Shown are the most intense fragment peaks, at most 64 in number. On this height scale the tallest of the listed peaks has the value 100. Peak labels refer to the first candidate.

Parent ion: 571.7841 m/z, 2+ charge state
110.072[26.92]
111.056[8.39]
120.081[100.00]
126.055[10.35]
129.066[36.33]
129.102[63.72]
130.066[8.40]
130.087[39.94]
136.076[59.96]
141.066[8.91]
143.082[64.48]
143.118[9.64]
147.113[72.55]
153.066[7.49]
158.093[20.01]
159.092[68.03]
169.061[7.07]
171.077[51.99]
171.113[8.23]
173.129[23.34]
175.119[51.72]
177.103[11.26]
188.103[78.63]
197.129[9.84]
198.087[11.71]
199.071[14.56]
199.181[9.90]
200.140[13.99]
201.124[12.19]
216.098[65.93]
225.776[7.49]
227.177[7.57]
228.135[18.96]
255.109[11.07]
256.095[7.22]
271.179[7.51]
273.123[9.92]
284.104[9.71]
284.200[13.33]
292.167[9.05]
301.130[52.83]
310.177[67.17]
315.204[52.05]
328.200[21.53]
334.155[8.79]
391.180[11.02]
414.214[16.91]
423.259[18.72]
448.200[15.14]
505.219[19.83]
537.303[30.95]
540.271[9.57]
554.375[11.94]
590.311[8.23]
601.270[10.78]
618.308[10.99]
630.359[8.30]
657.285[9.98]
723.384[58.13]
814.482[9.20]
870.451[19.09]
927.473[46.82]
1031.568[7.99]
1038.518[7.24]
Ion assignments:
imm(F)	120.081
y1-18	129.102
y1-17	130.087
imm(Y)	136.076
y1	147.113
imm(W)	159.092
a2	188.103
b2-18	198.087
b2-17	199.071
internal NI-28	200.140
b2	216.098
internal NI	228.135
b3-18	255.109
b3-17	256.095
b3	273.123
y2-18	292.167
internal WN	301.130
y2	310.177
internal FW	334.155
internal GFW	391.180
internal WNI	414.214
y3	423.259
internal FWN	448.200
internal GFWN	505.219
y4	537.303
y5	723.384
y6	870.451
y7	927.473
Interpretation: QSGFWNIYK
Confidence in the match: 85%
Also possible: NTGFWNIYK (5%)
The fragments do not clearly separate these candidates.
Backbone bonds with an ion: 7 of 8; Stretches of unproven order: Q1-S2

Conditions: The proteins were cleaved with trypsin. Peptides were fragmented with HCD.